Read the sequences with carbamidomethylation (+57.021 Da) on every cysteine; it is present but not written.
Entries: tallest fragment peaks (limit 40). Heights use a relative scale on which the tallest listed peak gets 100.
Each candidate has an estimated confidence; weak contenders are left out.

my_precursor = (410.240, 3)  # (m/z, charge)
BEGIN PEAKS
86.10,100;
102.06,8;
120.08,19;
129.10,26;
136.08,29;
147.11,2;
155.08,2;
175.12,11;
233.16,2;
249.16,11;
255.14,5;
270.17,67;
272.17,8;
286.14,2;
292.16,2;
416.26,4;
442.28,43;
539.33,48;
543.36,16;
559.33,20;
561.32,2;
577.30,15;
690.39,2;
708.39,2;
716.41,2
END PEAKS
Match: YKVADIPGLPR (near certain)
Species: Pseudomonas putida
Ion assignments: Imm-L/I = 86.10, Imm-Y = 136.08, int(PG) = 155.08, y1 = 175.12, y2-17 = 255.14, y5(2+) = 270.17, y2 = 272.17, int(VAD) = 286.14, b2 = 292.16, y4 = 442.28, y5 = 539.33, b5 = 577.30, b6 = 690.39

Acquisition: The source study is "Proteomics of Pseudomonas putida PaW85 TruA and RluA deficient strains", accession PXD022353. Biological source: Pseudomonas putida KT2440. Experimental condition: strain: PaW85 (KT2440 isogenic); material: whole cells; genotype: rluA deletion; medium: M9 glucose + casamino acids; time: mid-log phase. Digestion enzyme: trypsin. Spectrometer: LTQ Orbitrap XL.